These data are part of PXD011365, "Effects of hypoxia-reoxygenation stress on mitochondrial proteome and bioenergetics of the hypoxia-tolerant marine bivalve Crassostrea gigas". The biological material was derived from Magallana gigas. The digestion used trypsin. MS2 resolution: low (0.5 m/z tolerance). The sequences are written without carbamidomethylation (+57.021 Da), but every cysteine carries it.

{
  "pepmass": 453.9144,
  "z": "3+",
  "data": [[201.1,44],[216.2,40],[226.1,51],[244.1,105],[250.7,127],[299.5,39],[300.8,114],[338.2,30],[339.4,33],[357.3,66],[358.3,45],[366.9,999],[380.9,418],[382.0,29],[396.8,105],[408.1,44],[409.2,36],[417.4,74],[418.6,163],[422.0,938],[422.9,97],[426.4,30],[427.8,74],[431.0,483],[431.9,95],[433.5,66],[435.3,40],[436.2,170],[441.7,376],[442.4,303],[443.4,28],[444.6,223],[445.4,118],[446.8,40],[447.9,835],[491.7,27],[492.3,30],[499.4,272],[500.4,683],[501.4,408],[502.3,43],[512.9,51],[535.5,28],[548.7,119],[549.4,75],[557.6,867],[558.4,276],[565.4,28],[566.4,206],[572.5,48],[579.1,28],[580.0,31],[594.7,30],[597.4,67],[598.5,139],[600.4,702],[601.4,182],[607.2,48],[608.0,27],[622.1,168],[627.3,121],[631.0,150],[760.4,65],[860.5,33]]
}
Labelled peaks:
m/z 442.4: y4
m/z 499.4: y5 +G
m/z 600.4: y6 +T
m/z 300.8: y6^2+
m/z 860.5: y8 +PY
m/z 431.0: y8^2+
m/z 566.4: y10^2+ +RD
m/z 631.0: y11^2+ +E
m/z 500.4: b4
m/z 597.4: b5 +P
m/z 760.4: b6 +Y
m/z 380.9: b6^2+
m/z 622.1: y11-H2O^2+
m/z 598.5: b11-H2O^2+
m/z 201.1: a2
m/z 357.3: a3
m/z 557.6: b10^2+ or y10-H2O^2+
m/z 443.4: y4 isotope
m/z 601.4: y6 isotope
Possible peptides:
#1 VERDPYTGPVVK	confident
Mods: none
Monoisotopic mass: 1358.7194 Da
Precursor error: +1.4 ppm
Measured neutral mass: 1358.721 Da